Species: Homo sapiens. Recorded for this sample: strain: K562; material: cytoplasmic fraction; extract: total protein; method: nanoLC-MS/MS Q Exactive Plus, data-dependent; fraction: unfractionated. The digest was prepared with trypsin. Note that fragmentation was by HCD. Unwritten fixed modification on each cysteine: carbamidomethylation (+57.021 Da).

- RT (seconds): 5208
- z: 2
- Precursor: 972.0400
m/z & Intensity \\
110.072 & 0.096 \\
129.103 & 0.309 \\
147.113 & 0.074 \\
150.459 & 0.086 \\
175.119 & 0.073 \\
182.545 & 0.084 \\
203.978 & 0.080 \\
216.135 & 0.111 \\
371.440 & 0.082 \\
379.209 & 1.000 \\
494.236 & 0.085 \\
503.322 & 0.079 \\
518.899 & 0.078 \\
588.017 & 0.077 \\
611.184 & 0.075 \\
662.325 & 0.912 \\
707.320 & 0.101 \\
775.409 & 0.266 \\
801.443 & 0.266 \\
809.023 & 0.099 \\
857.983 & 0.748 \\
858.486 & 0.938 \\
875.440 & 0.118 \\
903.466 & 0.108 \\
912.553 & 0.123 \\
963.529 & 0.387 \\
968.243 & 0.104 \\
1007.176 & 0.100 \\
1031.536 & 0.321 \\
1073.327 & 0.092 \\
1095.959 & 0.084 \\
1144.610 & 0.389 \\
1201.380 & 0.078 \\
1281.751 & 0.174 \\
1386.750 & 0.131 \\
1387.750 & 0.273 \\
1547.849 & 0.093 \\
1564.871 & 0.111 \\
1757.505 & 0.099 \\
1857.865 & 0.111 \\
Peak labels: 175.12 (y1 +R); 379.21 (y3 +FG); 494.24 (y4 +D); 662.33 (y6 +PA); 775.41 (y7 +L); 903.47 (y8 +Q); 1031.54 (y9 +Q); 1144.61 (y10 +L); 1386.75 (y12 +NK); 801.44 (y14++ +SK); 857.98 (y15++ +L); 912.55 (b8); 1281.75 (b11 +QQL); 1564.87 (b14 +PAD); 1547.85 (b14-NH3); 963.53 (prec-NH3++); 216.14 (int SK); 858.49 (y15++ 13C)
What it could be:
- LDLSKNKLQQLPADFGR (confidence 99%)
Mods: none
Molecular formula: C86H143N25O26
Precursor mass error: +0.9 ppm
From protein: Leucine-rich repeat-containing protein 59 (LRRC59, Q96AG4)
Organism: Homo sapiens
Measured neutral mass: 1942.065 Da